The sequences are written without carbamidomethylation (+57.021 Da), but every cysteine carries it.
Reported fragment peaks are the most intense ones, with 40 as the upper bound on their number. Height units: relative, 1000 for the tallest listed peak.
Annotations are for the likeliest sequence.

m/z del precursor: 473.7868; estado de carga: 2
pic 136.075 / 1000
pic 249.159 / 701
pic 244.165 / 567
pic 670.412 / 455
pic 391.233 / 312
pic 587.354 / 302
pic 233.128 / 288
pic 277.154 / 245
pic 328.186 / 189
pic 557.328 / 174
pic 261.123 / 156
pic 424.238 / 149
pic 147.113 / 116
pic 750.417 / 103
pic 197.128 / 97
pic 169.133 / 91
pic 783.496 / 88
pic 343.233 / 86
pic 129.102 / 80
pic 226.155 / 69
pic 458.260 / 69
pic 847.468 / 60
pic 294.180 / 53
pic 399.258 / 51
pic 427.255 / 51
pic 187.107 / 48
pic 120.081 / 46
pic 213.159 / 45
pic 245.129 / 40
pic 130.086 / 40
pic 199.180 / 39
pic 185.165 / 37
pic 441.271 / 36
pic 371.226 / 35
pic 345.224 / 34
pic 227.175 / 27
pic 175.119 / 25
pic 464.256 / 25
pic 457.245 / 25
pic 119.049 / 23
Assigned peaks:
y1-H2O	129.102
y1-NH3	130.086
Imm-Y	136.075
y1	147.113
internal-VP-CO	169.133
internal-IV-CO	185.165
internal-VP	197.128
internal-LI-CO	199.180
internal-IV	213.159
y2-H2O	226.155
internal-LI	227.175
y2	244.165
a2	249.159
b2	277.154
internal-IVD	328.186
y3	343.233
internal-IVDV	427.255
internal-LIVD	441.271
y4	458.260
y5	557.328
y6	670.412
y7	783.496
Assignment: YLIVDVPK
Assignment confidence: 90%
PTMs: none; Precursor mass error: +5.8 ppm; Matched intensity: 71%; Bond coverage: 7 of 7; Source protein: glutathione gamma-glutamylcysteinyltransferase (AXG93_2062s1230, A0A176VFF5); Taxon: Marchantia polymorpha; Observed mass: 945.559 Da; Residues the ladder does not order: none

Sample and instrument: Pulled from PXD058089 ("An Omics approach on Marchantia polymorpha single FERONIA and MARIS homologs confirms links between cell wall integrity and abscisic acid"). The specimen is from Marchantia polymorpha. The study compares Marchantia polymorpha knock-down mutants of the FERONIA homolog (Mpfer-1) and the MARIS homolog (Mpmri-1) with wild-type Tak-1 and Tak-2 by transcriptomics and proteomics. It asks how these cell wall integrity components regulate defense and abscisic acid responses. The sample: run type: fraction series; material: thallus with rhizoids; pooled conditions: Tak-1, Tak-2, Mpfer-1, Mpmri-1; extract: strong cation exchange fractionation; fraction: SCX fraction 6. Proteins were cut into peptides with trypsin. The instrument in this experiment was Q Exactive Plus; ions were fragmented by HCD.